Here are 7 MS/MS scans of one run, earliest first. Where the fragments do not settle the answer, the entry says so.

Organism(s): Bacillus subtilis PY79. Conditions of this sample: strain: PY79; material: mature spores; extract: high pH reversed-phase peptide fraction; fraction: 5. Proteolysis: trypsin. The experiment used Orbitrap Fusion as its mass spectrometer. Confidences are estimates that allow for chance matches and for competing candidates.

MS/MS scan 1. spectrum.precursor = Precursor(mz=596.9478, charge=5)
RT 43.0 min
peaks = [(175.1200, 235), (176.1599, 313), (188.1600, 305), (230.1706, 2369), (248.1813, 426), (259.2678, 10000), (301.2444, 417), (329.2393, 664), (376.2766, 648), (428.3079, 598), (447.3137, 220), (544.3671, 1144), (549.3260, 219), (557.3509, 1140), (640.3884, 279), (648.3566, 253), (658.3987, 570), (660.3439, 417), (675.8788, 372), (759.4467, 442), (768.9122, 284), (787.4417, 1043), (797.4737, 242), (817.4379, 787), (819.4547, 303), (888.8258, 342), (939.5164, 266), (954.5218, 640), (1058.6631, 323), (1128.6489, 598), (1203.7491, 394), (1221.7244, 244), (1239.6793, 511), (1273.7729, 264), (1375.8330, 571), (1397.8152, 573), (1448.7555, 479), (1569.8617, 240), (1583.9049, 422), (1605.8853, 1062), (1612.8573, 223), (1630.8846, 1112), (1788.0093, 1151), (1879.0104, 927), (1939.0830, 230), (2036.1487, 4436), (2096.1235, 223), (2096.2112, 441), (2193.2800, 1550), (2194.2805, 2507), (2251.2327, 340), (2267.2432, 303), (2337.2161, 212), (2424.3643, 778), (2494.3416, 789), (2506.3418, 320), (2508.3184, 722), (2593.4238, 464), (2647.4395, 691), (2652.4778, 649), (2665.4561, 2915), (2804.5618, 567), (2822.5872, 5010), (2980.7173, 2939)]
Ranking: {"[+229.1629]-VVETEPGIK[+229.1629]GDTASGGTK[+229.1629]PAK[+229.1629] with a sodium ion in place of a proton (+21.982 Da); the site is not settled": "90%"}
Source protein: Elongation factor P (efp, P49778)
Position in protein: 133-153
Assignments:
cleaved tag: 230.17
a(1): 301.24
b(1): 329.24
y(1): 376.28
b(2): 428.31
y(2): 447.31
y(3): 544.37
b(3): 557.35
b(4)-H2O: 640.39
b(4): 658.40
a(5): 759.45
b(5): 787.44
int PGIK[+229.1629]GD[+21.9819]: 819.45
y(8): 1203.75
y(10): 1375.83
y(12): 1569.86
b(11): 1605.89
y(16): 2194.28
y(18): 2424.36
y(20): 2652.48
p: 2980.72

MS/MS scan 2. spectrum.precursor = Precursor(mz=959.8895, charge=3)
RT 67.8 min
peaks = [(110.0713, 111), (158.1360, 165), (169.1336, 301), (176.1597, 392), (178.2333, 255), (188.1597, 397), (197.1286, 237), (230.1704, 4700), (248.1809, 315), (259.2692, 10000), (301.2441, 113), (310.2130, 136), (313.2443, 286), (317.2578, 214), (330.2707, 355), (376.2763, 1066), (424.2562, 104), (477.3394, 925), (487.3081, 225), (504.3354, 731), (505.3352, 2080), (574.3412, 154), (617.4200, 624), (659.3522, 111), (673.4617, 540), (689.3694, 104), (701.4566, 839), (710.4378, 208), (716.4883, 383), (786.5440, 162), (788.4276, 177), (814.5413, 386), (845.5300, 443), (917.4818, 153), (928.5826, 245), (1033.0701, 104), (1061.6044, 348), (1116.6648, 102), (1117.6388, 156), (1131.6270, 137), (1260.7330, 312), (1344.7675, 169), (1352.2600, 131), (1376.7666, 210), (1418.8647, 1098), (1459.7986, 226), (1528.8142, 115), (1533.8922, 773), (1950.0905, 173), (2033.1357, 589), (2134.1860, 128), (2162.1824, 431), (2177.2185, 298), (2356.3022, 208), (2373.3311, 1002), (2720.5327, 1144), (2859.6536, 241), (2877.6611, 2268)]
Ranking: {"K[+229.1629]FPVLNTSIDDK[+229.1629]TDEVIQK[+229.1629]": "65%", "[+229.1629]-KFPVLNTSIDDK[+229.1629]TDEVIQK[+229.1629]": "35%"}
Positional isomers that this scan does not fully resolve.
Source protein: Dihydrolipoyllysine-residue acetyltransferase component of pyruvate dehydrogenase complex (pdhC, P21883)
Position in protein: 283-301
Assignments (first sequence):
cleaved tag: 230.17
int PVL: 310.21
a(1): 330.27
y(1): 376.28
int PVLN: 424.26
a(2): 477.34
y(2)-NH3: 487.31
y(2): 504.34
b(2): 505.34
int DK[+229.1629]T: 574.34
y(3): 617.42
a(4): 673.46
int DDK[+229.1629]T: 689.37
b(4): 701.46
y(4): 716.49
a(5): 786.54
b(5): 814.54
y(5): 845.53
b(6): 928.58
y(7): 1061.60
b(8): 1116.66
b(10): 1344.77
y(8): 1418.86
b(11): 1459.80
y(9): 1533.89
y(13): 1950.09
b(14): 2033.14
a(15): 2134.19
b(15): 2162.18
y(15): 2177.22
b(17)-H2O: 2356.30
y(17): 2373.33
p: 2877.66

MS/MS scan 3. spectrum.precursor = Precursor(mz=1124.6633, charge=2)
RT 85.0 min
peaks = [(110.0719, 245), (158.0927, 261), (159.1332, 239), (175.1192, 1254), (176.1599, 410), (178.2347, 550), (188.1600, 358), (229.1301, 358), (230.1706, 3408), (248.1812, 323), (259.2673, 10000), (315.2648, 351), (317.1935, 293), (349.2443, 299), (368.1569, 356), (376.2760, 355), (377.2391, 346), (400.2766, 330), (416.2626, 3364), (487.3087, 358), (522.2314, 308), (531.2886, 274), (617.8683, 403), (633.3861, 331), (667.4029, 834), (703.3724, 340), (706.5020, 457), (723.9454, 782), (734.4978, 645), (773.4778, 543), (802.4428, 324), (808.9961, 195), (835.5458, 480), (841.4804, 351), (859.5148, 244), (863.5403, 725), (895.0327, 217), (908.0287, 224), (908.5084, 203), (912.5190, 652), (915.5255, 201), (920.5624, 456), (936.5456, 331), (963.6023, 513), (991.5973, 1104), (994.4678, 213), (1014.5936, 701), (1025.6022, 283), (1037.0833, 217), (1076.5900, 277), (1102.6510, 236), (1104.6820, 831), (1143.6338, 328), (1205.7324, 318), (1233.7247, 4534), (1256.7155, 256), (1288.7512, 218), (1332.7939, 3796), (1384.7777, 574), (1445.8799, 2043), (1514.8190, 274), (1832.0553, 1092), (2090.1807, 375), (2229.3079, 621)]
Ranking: {"[+229.1629]-FK[+229.1629]EGAIEVLVATDVAAR selected as M+1": "99%"}
Modified residues: a TMT 6/10/11-plex tag on the N-terminus and a TMT 6/10/11-plex tag on K2
Backbone bonds with an ion: 14 of 16
Source protein: DEAD-box ATP-dependent RNA helicase CshA (cshA, P96614)
Position in protein: 287-303
Assignments:
y(1)-NH3: 158.09
y(1): 175.12
y(2)-NH3: 229.13
cleaved tag: 230.17
y(3): 317.19
a(1): 349.24
b(1): 377.24
y(4): 416.26
int K[+229.1629]E: 487.31
y(5): 531.29
y(7): 703.37
a(2): 706.50
b(2): 734.50
y(8): 802.44
a(3): 835.55
b(3): 863.54
y(9): 915.53
b(4): 920.56
a(5): 963.60
b(5): 991.60
y(10): 1014.59
b(6): 1104.68
y(11): 1143.63
a(7): 1205.73
b(7): 1233.72
y(12): 1256.72
b(8): 1332.79
y(14): 1384.78
b(9): 1445.88
b(13): 1832.06

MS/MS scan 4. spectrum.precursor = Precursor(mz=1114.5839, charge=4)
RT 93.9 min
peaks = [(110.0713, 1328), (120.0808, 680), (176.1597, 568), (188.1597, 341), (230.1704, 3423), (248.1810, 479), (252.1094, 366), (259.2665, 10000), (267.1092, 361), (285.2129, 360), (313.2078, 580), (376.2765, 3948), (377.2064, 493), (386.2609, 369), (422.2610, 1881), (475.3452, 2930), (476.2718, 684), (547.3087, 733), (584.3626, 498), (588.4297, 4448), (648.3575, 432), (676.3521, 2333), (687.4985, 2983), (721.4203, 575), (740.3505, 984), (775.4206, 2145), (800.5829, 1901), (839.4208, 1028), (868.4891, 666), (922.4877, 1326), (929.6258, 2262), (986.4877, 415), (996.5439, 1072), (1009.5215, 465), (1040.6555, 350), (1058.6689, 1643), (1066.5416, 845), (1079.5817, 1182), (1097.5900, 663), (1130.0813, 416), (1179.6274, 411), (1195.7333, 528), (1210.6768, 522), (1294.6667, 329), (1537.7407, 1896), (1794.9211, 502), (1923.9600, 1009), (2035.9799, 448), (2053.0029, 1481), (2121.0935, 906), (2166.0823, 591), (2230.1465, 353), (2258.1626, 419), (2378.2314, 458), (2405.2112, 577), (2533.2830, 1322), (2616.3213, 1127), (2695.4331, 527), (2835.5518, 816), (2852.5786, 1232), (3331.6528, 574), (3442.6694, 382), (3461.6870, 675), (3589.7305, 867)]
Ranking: {"[+229.1629]-M[+15.9949]YAEVFSGLNEDPK[+229.1629]EHFQTIFGENHEELVLVK[+229.1629] selected as M+2": "80%"}
Assignments:
immonium H: 110.07
immonium F: 120.08
cleaved tag: 230.17
y(1): 376.28
b(1): 377.21
y(2): 475.35
b(2)-CH4SO: 476.27
b(3)-CH4SO: 547.31
int PK[+229.1629]E: 584.36
y(3): 588.43
b(4)-CH4SO: 676.35
y(4): 687.50
int PK[+229.1629]EH: 721.42
b(4): 740.35
b(5)-CH4SO: 775.42
y(5): 800.58
b(5): 839.42
int PK[+229.1629]EHF: 868.49
b(6)-CH4SO: 922.49
y(6): 929.63
b(6): 986.49
int PK[+229.1629]EHFQ: 996.54
b(7)-CH4SO: 1009.52
y(7)-H2O: 1040.66
y(7): 1058.67
b(8)-CH4SO: 1066.54
b(9)-CH4SO: 1179.63
y(8): 1195.73
b(12)-CH4SO: 1537.74
b(15)-CH4SO: 2121.09
b(16)-CH4SO: 2258.16
b(17)-CH4SO: 2405.21
b(18)-CH4SO: 2533.28
y(20)-NH3: 2835.55
y(20): 2852.58
b(25)-CH4SO: 3331.65
b(27)-CH4SO: 3589.73

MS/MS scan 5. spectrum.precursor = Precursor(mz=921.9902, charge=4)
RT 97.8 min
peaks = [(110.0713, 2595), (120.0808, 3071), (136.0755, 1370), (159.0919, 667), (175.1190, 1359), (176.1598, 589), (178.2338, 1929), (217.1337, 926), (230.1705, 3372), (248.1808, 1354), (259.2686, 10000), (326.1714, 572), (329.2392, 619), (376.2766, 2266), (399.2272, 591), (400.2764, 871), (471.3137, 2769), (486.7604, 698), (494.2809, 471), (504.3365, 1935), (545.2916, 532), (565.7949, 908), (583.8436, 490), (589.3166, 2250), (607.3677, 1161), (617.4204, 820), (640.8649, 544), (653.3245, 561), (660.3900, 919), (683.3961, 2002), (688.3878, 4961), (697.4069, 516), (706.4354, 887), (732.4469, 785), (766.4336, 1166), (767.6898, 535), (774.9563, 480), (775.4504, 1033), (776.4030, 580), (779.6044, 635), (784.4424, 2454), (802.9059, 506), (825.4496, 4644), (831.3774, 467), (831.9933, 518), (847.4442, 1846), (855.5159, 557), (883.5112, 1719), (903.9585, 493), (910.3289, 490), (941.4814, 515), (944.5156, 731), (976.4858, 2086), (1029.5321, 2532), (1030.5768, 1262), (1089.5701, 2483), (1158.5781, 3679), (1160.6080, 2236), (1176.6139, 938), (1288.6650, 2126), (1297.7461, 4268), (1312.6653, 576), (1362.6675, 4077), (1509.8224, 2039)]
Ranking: {"[+229.1629]-VAAPDTVFPFSQAESVWLPN[+0.9840]HK[+229.1629]DVLETAR selected as M+1": "75%", "[+229.1629]-VAAPDTVFPFSQ[+0.9840]AESVWLPN[+0.9840]HK[+229.1629]DVLETAR": "15%"}
A deamidated peptide is hard to tell from a heavier isotope of the unmodified one.
Source protein: Pyruvate dehydrogenase E1 component subunit beta (pdhB, P21882)
Position in protein: 292-320
Assignments (first sequence):
immonium H: 110.07
immonium F: 120.08
immonium W: 159.09
y(1): 175.12
cleaved tag: 230.17
int LPN[+0.9840]: 326.17
b(1): 329.24
b(2): 400.28
b(3): 471.31
y(9)-NH3 2+: 640.86
b(5): 683.40
b(6)-H2O: 766.43
b(6): 784.44
a(7): 855.52
b(7): 883.51
b(8): 1030.58
y(17)-NH3 2+: 1089.57
y(9): 1297.75
y(11): 1509.82

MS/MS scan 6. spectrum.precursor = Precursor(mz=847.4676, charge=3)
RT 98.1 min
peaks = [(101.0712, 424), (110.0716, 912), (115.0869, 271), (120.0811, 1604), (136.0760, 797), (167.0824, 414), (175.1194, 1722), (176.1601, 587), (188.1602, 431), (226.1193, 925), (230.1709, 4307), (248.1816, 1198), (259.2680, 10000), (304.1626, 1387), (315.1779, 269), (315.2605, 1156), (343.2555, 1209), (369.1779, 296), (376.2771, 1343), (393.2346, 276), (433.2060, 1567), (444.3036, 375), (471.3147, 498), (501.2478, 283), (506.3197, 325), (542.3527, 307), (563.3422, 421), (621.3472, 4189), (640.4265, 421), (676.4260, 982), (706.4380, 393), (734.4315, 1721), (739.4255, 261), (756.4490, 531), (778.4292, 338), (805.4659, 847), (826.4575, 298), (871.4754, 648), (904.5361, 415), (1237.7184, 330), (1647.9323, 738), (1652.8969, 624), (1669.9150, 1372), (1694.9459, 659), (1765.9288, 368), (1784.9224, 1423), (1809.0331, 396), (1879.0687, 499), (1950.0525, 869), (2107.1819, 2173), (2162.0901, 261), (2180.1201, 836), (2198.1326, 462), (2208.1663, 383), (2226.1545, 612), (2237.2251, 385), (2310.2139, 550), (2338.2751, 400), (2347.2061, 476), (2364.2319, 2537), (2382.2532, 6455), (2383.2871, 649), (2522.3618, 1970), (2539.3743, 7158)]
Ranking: {"[+229.1629]-IQAVDDK[+229.1629]VQAFLALDEER with a sodium ion in place of a proton (+21.982 Da); the site is not settled": "90%"}
Source protein: Glutamyl-tRNA(Gln) amidotransferase subunit A (gatA, O06491)
Position in protein: 33-50
Assignments:
immonium Q: 101.07
immonium F: 120.08
y(1): 175.12
cleaved tag: 230.17
y(2): 304.16
a(1): 315.26
b(1): 343.26
y(3): 433.21
b(2): 471.31
b(3): 542.35
b(9) 2+: 739.43
b(5): 756.45
y(12): 1647.93
b(12): 1809.03
y(17)-H2O: 2180.12
y(17): 2198.13
b(16): 2237.23

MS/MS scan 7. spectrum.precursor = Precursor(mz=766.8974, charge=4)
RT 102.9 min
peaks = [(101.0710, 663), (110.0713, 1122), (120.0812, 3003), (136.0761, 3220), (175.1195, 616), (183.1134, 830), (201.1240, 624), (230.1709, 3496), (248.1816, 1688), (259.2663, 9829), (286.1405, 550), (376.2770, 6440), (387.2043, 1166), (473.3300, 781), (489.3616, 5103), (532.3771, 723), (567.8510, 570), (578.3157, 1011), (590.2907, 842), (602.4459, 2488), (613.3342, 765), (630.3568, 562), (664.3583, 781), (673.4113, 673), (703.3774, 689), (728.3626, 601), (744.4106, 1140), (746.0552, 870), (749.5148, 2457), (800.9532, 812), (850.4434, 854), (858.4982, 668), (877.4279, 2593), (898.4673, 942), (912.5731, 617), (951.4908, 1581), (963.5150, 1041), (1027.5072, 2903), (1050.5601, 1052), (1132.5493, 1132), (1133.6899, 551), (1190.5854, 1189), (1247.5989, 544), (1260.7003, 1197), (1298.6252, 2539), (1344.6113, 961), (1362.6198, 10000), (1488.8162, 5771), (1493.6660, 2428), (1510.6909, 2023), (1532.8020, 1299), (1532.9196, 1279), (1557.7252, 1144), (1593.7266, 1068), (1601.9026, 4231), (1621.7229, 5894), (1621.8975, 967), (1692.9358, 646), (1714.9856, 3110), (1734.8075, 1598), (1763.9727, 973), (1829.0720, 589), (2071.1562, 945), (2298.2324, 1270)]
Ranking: {"[+229.1629]-M[+15.9949]VHN[+0.9840]GIEYGDMQLISESYFILK[+229.1629] selected as M+2": "90%"}
Modified residues: a TMT 6/10/11-plex tag on the N-terminus, oxidation on M1, deamidation on N4 and a TMT 6/10/11-plex tag on K22
Backbone bonds with an ion: 15 of 21
Source protein: 6-phosphogluconate dehydrogenase, NADP(+)-dependent, decarboxylating (gndA, P80859)
Position in protein: 183-204
Assignments:
immonium Q: 101.07
immonium H: 110.07
immonium F: 120.08
immonium Y: 136.08
int IS-H2O: 183.11
int IS: 201.12
cleaved tag: 230.17
int N[+0.9840]GI: 286.14
y(1): 376.28
y(2): 489.36
y(3): 602.45
b(3): 613.33
b(4): 728.36
y(4): 749.51
b(6): 898.47
y(5): 912.57
b(7)-CH4SO: 963.52
b(7): 1027.51
b(8): 1190.59
b(9): 1247.60
b(10)-CH4SO: 1298.63
b(10)-H2O: 1344.61
b(10): 1362.62
b(11): 1493.67
b(12)-CH4SO: 1557.73
a(12): 1593.73
b(12): 1621.72
b(13): 1734.81